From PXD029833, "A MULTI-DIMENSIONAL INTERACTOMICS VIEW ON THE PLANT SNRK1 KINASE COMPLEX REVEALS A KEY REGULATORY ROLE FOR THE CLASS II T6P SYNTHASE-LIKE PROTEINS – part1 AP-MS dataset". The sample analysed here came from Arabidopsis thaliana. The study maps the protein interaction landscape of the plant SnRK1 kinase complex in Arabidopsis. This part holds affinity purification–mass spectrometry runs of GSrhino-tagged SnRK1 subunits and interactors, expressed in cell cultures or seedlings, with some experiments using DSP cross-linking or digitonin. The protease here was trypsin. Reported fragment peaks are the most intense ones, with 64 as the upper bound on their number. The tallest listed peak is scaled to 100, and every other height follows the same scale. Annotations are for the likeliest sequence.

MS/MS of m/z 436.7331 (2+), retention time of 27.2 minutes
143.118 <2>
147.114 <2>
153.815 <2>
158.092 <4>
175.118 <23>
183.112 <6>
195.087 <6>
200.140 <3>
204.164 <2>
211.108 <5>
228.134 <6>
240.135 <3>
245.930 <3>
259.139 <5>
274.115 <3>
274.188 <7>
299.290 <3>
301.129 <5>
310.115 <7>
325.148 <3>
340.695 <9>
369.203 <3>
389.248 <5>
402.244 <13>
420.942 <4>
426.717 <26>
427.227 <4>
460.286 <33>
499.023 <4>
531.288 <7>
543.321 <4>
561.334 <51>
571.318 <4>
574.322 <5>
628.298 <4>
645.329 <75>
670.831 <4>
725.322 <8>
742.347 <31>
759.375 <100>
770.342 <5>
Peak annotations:
- 175.12: y1 +R
- 274.19: y2 +V
- 402.24: y3 +Q
- 531.29: y4 +E
- 645.33: y5 +N
- 759.38: y6 +N
- 228.13: b2 +IN
- 158.09: y1-NH3
- 628.30: y5-NH3
- 742.35: y6-NH3
- 211.11: b2-NH3
- 325.15: b3-NH3
- 200.14: a2
Assignment: INNEQVR
Confidence: 0.99
Modified residues: none
Formula: C35H61N13O13
Measured neutral mass: 871.452 Da
Termini: one end was not made by the enzyme
Residues whose order the peaks leave open: none